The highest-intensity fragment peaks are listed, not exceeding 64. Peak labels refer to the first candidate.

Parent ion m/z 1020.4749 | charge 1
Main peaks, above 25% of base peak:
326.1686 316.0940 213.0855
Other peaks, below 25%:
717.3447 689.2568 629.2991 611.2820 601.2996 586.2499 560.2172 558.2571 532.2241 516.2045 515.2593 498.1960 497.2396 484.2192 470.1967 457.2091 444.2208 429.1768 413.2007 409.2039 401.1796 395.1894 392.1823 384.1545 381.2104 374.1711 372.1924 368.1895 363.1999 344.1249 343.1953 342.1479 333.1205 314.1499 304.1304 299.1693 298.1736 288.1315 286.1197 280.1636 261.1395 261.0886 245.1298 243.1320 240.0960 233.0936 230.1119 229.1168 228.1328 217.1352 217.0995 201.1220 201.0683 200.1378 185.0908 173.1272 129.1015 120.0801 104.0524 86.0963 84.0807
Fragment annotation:
261.1395: y2
392.1823: y3
717.3447: y6
201.1220: b2
304.1304: b3
401.1796: b4
516.2045: b5
629.2991: b6
243.1320: y2-H2O
374.1711: y3-H2O
498.1960: b5-H2O
611.2820: b6-H2O
173.1272: a2
601.2996: a6
314.1499: internal-LCP
316.0940: internal-CPD
326.1686: internal-PDL
429.1768: internal-LCPD
457.2091: internal-PDLM
586.2499: internal-PDLME
86.0963: imm L/I
104.0524: imm M
Best candidate: SLCPDLMEI
Reliability: confident
PTMs: none
Calculated mass: 1019.4668 Da
Mass error: +0.9 ppm
Share of listed intensity explained: 53%
Backbone bonds with an ion: 6 of 8
Protein match: Nucleolar protein 11 (NOL11, Q9H8H0)
Order taken from the database: S1-L2, E8-I9

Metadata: The material is from Homo sapiens. Protease digestion: not performed. What were the spectra measured on? Q Exactive.